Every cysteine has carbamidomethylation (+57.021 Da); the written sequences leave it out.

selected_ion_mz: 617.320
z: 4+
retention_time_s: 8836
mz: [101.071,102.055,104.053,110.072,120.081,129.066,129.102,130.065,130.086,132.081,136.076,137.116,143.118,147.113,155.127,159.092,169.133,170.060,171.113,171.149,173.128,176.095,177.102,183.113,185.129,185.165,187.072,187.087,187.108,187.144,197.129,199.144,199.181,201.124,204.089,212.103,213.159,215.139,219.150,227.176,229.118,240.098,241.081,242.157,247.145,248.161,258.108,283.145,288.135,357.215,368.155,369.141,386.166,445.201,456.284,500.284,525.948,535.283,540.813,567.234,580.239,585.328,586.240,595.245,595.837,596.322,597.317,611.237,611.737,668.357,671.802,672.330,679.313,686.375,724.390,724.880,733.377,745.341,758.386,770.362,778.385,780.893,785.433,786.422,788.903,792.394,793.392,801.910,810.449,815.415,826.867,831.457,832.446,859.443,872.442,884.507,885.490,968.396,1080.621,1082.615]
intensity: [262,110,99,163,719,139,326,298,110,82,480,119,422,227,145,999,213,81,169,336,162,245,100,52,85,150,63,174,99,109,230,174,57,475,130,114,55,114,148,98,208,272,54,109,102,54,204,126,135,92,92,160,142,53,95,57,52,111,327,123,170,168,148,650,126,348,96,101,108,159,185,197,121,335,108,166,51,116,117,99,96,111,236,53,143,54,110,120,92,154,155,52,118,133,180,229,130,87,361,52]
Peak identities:
101.071 imm(Q)
102.055 imm(E)
110.072 imm(H)
129.102 y1-H2O
130.086 y1-NH3
147.113 y1
159.092 imm(W)
248.161 y2
357.215 b3
456.284 b4
535.283 y4
540.813 y9^2
585.328 b5
595.837 y10-H2O^2
596.322 y10-NH3^2
668.357 b6-H2O
686.375 b6
724.880 y12-H2O^2
785.433 y6
788.903 y13-H2O^2
872.442 b7
884.507 y7
1080.621 y9
Assignment: KLDVETWQQ(+0.98)EQPVVLHTWTK (0.35) / KLDVETWQ(+0.98)QEQPVVLHTWTK (0.25) / KLDVETWQQEQ(+0.98)PVVLHTWTK (0.25) / KLDVETWQQEQPVVLHTWTK selected as M+1 (0.10)
Source protein: Zinc finger ZZ-type and EF-hand domain-containing protein 1 (ZZEF1, O43149)
Residues: 1078-1097
Organism: Homo sapiens

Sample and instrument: The sample derives from Homo sapiens. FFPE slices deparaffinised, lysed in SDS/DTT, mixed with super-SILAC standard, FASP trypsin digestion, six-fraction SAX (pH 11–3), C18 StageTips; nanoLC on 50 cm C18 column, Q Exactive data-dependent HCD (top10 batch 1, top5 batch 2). Sample details: material: formalin-fixed paraffin-embedded tumor tissue; clinical group: diffuse large B-cell lymphoma; mixed: patient tumor and super-SILAC cell line standard; extract: tryptic peptides, strong anion exchange fractionation. The proteins had been digested by trypsin. Acquired with HCD fragmentation.